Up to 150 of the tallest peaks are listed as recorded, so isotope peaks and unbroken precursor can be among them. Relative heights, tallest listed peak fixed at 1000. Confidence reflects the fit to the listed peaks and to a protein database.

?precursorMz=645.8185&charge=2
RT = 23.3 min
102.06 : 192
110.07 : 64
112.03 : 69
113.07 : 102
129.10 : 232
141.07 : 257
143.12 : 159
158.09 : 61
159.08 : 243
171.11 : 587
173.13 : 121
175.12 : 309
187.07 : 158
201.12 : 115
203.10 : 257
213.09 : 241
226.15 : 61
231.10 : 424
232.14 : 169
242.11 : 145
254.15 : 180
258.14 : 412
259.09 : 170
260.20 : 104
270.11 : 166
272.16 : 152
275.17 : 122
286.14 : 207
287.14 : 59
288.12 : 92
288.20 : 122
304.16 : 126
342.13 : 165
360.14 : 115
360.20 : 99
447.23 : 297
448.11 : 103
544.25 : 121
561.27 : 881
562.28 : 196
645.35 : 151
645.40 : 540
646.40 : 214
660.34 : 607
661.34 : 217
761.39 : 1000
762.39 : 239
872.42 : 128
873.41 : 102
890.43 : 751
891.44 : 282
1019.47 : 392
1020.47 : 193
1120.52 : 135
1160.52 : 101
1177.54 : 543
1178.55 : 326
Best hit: IGTEETVNSQGR
ID confidence: 0.99
Competing matches: none close
Formula: C51H87N17O22
Precursor error: +1.0 ppm
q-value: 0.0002
Protein match: Phosphate ABC transporter permease (Synpcc7942_2135, Q31LA4)
Position in protein: 110-121
Protein's organism: Synechococcus elongatus
Order not shown by the fragments: none
Identified fragments: {"761.39": "y7", "561.27": "y5", "890.43": "y8", "660.34": "y6", "171.11": "b2", "1177.54": "y11", "231.10": "int(TE)", "1019.47": "y9", "1178.55": "y11 isotope", "175.12": "y1", "447.23": "y4", "891.44": "y8 isotope", "203.10": "int(TE-CO)", "141.07": "int(GT-H2O)", "159.08": "int(GT)", "213.09": "int(TE-H2O)", "762.39": "y7 isotope", "661.34": "y6 isotope", "562.28": "y5 isotope", "1020.47": "y9 isotope", "102.06": "imm E", "254.15": "b3-H2O", "259.09": "int(EE)", "232.14": "y2", "270.11": "int(GTE-H2O)", "342.13": "int(TEE-H2O)", "143.12": "a2", "272.16": "b3", "1120.52": "y10", "872.42": "y8-H2O", "544.25": "y5-NH3", "173.13": "int(TV-CO)", "360.14": "int(TEE)", "201.12": "int(TV)", "1160.52": "y11-NH3", "360.20": "y3", "288.12": "int(GTE)", "158.09": "y1-NH3"}

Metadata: Biological source: Synechococcus elongatus PCC 7942 = FACHB-805. Recorded for this sample: strain: PCC 7942; material: isolated thylakoid membranes; genotype: wild type; medium: BG11; treatment: growth light (40 µmol photons m-2 s-1); time: 14 days. The protease here was trypsin. Data were collected on Q Exactive.